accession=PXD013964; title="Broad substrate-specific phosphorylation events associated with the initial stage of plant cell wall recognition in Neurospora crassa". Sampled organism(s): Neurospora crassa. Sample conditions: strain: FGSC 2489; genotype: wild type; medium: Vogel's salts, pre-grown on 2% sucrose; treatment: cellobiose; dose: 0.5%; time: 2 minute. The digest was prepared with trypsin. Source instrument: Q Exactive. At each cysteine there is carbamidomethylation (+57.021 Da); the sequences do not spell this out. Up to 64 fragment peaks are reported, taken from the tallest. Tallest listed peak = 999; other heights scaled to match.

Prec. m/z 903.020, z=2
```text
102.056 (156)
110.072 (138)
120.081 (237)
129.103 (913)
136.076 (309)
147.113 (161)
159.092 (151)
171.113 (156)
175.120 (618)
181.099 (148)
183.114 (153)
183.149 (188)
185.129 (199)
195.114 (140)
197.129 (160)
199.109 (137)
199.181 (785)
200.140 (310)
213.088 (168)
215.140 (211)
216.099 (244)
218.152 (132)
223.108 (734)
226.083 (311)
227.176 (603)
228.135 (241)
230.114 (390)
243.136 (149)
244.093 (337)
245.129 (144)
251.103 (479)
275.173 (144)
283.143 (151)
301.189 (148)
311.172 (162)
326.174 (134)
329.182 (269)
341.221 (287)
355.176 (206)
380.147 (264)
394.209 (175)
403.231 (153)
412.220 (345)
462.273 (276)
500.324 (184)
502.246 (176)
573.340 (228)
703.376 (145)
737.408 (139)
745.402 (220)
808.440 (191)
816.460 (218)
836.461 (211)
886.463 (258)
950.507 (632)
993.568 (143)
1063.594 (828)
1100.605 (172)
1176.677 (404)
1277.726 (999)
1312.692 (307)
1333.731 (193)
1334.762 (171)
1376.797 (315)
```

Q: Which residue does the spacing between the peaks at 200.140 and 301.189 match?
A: gap=101.049; residue=threonine (T); residue mass=101.048

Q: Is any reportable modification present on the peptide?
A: None to report.

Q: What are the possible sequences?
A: KATQVTLLNANYLLSR 0.99

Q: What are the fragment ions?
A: 1277.726 y11, 1063.594 y9, 950.507 y8, 175.120 y1, 1176.677 y10, 412.220 b4-NH3, 1376.797 y12, 200.140 b2, 136.076 immonium Y, 341.221 int LLN, 329.182 int TQV, 836.461 y7, 311.172 int TQV-H2O, 183.114 b2-NH3, 301.189 b3, 245.129 y2-NH3